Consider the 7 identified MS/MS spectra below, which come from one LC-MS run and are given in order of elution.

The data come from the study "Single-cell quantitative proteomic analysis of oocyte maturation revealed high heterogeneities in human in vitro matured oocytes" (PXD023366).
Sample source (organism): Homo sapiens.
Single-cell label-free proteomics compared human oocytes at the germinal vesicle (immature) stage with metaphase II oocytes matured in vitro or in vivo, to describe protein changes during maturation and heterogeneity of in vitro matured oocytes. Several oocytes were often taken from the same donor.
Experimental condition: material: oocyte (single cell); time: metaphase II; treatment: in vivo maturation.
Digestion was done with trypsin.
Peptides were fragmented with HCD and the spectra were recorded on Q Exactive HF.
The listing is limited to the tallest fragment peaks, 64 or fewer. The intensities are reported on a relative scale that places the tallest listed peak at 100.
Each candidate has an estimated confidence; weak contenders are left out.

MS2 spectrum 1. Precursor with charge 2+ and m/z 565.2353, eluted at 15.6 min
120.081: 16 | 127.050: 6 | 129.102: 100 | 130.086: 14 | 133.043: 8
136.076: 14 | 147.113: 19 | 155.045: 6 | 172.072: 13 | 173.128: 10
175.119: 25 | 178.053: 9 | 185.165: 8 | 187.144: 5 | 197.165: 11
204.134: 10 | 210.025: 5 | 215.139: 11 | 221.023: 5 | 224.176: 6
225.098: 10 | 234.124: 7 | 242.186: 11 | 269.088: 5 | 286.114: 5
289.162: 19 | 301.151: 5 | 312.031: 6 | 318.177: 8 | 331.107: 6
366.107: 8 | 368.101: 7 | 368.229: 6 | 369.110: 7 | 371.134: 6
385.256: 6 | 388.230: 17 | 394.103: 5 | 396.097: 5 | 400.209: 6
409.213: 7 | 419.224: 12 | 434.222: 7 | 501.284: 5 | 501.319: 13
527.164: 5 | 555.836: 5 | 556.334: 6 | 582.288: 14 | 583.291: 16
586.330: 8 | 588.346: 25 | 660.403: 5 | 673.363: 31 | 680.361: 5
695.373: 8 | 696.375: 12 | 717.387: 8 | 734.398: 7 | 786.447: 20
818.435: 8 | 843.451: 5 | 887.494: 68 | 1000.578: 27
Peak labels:
y1: 175.12
y2: 289.16
y3: 388.23
y4: 501.32
y5: 588.35
y6: 717.39
y7: 818.44
b2: 312.03
immonium C(cam): 133.04
Possible sequences: {"C[Trioxidation]C[Carbamidomethyl]TESLVNR": "90%"}
Molecular formula: C41H72N14O19S2
Intensity explained: 16%
Backbone bonds with an ion: 7 of 8
Precursor neutral mass: 1128.456 Da

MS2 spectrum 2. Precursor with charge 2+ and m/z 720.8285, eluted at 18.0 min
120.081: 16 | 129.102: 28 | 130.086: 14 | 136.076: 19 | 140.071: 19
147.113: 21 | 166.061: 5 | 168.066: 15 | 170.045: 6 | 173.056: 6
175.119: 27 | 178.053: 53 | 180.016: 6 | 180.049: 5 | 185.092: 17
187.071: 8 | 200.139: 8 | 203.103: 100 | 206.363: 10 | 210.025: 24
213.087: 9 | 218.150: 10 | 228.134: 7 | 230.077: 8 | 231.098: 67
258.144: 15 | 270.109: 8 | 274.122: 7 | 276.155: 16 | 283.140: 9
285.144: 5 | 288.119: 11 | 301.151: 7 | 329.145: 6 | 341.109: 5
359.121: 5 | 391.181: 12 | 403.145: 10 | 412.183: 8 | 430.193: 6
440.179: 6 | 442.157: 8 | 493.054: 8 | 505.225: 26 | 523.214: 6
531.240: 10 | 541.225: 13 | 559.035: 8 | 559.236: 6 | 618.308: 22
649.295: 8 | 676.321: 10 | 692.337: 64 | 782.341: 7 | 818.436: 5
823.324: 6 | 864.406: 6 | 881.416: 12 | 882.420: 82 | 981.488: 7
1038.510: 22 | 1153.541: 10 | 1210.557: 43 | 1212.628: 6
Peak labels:
y1: 147.11
y2: 276.16
y3: 391.18
y4: 505.23
y5: 618.31
y7: 882.42
y8: 981.49
y9: 1038.51
y10: 1153.54
y11: 1210.56
b2: 231.10
b3: 288.12
b4: 403.15
b6: 559.24
y1-18: 129.10
y1-17: 130.09
y2-18: 258.14
y7-18: 864.41
b2-18: 213.09
b3-18: 270.11
b5-18: 442.16
b6-18: 541.23
a2: 203.10
a6: 531.24
GD internal: 173.06
EG internal: 187.07
LN-28 internal: 200.14
LN internal: 228.13
NN[Deamidated] internal: 230.08
GDGV internal: 329.15
NN[Deamidated]E-18 internal: 341.11
NN[Deamidated]E internal: 359.12
immonium Y: 136.08
Possible sequences: {"TEGDGVYTLNN[Deamidated]EK": "98%"}
Molecular formula: C60H93N15O26
Intensity explained: 61%
Backbone bonds with an ion: 10 of 12
Precursor neutral mass: 1439.642 Da

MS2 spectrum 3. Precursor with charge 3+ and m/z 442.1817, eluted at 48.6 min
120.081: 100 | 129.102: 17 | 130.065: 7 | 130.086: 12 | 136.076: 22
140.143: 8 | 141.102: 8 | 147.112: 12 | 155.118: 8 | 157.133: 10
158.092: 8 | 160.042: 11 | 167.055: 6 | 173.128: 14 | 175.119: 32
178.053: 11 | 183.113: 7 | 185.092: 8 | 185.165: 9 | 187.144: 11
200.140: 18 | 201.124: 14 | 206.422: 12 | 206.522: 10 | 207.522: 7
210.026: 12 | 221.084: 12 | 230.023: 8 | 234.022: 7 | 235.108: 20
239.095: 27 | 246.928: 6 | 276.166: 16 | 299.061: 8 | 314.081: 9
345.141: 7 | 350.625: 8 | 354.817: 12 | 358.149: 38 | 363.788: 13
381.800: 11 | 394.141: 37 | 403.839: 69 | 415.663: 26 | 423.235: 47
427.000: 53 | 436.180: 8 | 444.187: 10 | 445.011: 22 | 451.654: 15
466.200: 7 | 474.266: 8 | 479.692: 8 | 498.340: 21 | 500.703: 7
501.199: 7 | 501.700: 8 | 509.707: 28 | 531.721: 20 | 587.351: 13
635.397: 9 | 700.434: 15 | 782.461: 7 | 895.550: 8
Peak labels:
y1: 175.12
y2: 276.17
y3: 423.24
y8^2: 466.20
y9^2: 531.72
y9^3: 354.82
y10^3: 403.84
b3: 394.14
y1-17: 158.09
a2: 235.11
parent-18^3: 436.18
immonium F: 120.08
Possible sequences: {"DFMIQGGDFTR with a calcium ion in place of two protons (+37.947 Da) (unlocalised)": "90%"}
Precursor neutral mass: 1323.523 Da

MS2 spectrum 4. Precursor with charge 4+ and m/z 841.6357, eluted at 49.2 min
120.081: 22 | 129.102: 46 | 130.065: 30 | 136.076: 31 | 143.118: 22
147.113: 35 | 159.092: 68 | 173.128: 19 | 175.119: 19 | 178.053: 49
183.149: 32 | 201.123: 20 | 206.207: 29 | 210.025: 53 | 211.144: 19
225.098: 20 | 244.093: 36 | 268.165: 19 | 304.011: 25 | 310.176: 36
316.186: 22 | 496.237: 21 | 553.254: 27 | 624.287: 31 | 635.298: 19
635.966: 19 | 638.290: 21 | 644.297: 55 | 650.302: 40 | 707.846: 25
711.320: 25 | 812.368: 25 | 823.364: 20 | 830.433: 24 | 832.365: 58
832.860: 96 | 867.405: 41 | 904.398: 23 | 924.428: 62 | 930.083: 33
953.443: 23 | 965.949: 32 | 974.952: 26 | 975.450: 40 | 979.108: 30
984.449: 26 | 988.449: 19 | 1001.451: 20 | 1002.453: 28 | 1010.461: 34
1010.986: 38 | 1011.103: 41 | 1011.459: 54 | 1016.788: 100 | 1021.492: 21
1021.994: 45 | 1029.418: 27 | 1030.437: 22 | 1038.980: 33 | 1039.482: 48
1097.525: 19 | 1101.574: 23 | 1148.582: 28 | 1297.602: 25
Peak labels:
y3: 316.19
y12^2: 644.30
y28^3: 988.45
b11: 1148.58
b13^2: 707.85
b16^2: 867.41
b17^2: 924.43
b18^2: 974.95
b18^3: 650.30
b19^2: 1010.46
b20^2: 1038.98
b29^3: 1016.79
y2-18: 201.12
b18-18^2: 965.95
a2: 143.12
immonium F: 120.08
b18^2 13C: 975.45
b20^2 13C: 1039.48
Possible sequences: {"GLTEGLHGFHVHEFGDNTAGC[Carbamidomethyl]TSAGPHFNPLS": "90%"}
Molecular formula: C147H211N43O47S
Intensity explained: 32%
Backbone bonds with an ion: 9 of 31
Precursor neutral mass: 3362.514 Da

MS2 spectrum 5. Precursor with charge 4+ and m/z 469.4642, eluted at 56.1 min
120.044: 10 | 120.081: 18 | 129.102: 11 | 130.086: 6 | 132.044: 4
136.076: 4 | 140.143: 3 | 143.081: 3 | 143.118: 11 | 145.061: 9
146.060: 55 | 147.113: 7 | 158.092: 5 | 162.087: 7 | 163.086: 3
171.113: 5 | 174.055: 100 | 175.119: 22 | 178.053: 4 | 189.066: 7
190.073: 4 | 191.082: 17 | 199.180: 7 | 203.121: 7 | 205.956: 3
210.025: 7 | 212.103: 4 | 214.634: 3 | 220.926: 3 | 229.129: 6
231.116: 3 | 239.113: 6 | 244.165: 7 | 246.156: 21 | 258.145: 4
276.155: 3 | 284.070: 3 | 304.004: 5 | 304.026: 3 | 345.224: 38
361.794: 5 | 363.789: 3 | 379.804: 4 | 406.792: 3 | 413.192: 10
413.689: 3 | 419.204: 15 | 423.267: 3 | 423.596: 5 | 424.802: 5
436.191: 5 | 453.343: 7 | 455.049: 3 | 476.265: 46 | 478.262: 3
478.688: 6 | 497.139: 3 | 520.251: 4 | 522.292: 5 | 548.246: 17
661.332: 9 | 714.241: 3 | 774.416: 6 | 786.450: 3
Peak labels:
y1: 175.12
y2: 246.16
y3: 345.22
y4: 476.27
b3: 419.20
b4: 548.25
b5: 661.33
b6: 774.42
b7^2: 478.69
y1-17: 158.09
y2-17: 229.13
a4: 520.25
immonium F: 120.08
Possible sequences: {"RFDEILEASDGIMVAR, carrying an iron(III) ion in place of three protons (+52.911 Da) at an undetermined site": "90%"}
Precursor neutral mass: 1873.828 Da

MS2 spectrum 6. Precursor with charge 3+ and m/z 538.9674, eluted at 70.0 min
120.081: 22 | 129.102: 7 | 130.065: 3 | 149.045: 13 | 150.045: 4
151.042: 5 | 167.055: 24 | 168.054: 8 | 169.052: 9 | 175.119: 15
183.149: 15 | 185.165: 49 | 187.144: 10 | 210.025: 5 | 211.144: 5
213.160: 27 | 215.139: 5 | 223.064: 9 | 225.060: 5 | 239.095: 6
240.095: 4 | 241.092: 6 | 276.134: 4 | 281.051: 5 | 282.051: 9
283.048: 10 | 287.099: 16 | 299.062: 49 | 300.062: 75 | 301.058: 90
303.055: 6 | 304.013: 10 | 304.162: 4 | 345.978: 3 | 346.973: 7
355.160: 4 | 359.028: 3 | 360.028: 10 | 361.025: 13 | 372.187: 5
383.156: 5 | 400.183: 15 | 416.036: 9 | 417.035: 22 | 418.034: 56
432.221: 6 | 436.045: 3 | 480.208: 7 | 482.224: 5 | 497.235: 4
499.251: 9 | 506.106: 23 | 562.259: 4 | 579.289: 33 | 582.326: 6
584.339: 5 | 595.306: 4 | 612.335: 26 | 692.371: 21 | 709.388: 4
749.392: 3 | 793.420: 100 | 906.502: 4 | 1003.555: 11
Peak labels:
y1: 175.12
y2: 304.16
y3: 432.22
y4: 579.29
y5: 692.37
y6: 793.42
y7: 906.50
y8: 1003.56
b2: 213.16
b6: 612.34
b7: 709.39
y4-17: 562.26
b6-17: 595.31
a2: 185.17
a6: 584.34
N[Deamidated]GN internal: 287.10
IN[Deamidated]GN internal: 400.18
immonium F: 120.08
Possible sequences: {"LVIN[Deamidated]GNPITIFQER": "90%", "LVINGN[Deamidated]PITIFQER": "5%"}
The site of the modification is ambiguous.
Molecular formula: C73H119N19O22
Intensity explained: 38%
Backbone bonds with an ion: 9 of 13
Precursor neutral mass: 1613.880 Da

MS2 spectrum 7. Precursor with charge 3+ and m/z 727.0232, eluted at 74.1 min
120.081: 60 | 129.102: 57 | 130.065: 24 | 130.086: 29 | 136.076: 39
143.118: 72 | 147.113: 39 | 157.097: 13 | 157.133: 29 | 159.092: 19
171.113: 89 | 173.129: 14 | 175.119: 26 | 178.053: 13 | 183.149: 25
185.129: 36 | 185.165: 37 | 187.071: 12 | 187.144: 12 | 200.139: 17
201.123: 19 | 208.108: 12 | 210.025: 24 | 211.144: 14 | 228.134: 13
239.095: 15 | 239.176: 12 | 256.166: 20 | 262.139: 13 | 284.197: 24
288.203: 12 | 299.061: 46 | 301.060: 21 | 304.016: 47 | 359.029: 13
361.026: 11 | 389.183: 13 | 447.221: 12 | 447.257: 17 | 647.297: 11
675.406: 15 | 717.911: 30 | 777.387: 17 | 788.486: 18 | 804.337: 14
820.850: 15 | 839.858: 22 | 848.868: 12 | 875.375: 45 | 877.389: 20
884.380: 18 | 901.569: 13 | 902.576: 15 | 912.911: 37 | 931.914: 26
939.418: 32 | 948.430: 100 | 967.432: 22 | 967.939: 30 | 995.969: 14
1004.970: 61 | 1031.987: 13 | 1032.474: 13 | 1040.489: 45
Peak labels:
y1: 147.11
y2: 262.14
y4: 447.22
y6: 647.30
y14^2: 820.85
y15^2: 877.39
y16^2: 912.91
y17^2: 948.43
y18^2: 1004.97
y19^2: 1040.49
b2: 171.11
b3: 284.20
y1-18: 129.10
y1-17: 130.09
y17-18^2: 939.42
y18-18^2: 995.97
y19-17^2: 1031.99
a2: 143.12
AIA internal: 256.17
Possible sequences: {"VAIAALEVLEEENLAENADK + a potassium ion in place of a proton (+37.956 Da) (site open)": "90%"}
Precursor neutral mass: 2178.048 Da